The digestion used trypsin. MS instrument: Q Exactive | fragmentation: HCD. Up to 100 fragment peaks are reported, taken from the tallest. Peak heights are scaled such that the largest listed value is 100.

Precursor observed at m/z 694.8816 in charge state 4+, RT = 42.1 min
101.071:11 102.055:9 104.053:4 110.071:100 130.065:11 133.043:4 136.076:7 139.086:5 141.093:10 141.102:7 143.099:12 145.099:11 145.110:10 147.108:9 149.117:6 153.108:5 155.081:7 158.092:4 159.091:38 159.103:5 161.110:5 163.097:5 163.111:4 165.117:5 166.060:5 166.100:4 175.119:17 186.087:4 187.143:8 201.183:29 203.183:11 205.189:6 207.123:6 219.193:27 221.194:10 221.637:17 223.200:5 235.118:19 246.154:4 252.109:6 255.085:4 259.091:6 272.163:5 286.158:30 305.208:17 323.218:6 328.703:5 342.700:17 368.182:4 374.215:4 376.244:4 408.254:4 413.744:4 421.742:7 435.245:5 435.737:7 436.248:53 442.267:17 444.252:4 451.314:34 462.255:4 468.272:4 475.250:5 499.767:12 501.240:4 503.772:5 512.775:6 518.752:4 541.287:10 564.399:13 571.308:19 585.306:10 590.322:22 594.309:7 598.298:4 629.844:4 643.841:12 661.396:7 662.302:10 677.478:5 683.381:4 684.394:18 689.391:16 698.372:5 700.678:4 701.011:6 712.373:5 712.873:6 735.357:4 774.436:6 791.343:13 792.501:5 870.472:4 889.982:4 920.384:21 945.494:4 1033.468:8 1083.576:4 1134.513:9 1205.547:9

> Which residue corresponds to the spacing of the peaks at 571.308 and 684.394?
The gap amounts to 113.086; the matching residue is leucine or isoleucine (L/I) at residue mass 113.084.

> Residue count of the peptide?
Residues: 18.

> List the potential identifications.
(+304.21)-HELWQTIQAHNHNADLLK(+304.21)
Probability correct: 99%

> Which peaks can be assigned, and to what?
immonium Q 101.07; immonium E 102.06; immonium H 110.07; immonium W 159.09; b1^2 221.64; b2^2 286.16; intact tag 305.21; b3^2 342.70; b4^2 435.74; b1 442.27; y1 451.31; b5^2 499.77; b6-18^2 541.29; y2 564.40; b2 571.31; y3 677.48; y9^2 683.38; b3 684.39; y15^3 698.37; b15^3 700.68; b15^3+i 701.01; y4 792.50; b4 870.47; y13^2 889.98; y14-17^2 945.49

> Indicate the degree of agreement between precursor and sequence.
Calculation gives m/z 694.8830, hence an error of -2.1 ppm.

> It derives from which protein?
Uncharacterized protein (PCOR1329_LOCUS35128, A0ABN9T399, Prorocentrum cordatum), residues 110 to 127; it is shared, with other genes numbering 1.

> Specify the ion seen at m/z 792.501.
m/z: 792.501 | Ion: y4 | Description: the last 4 residues (DLLK), charge 1+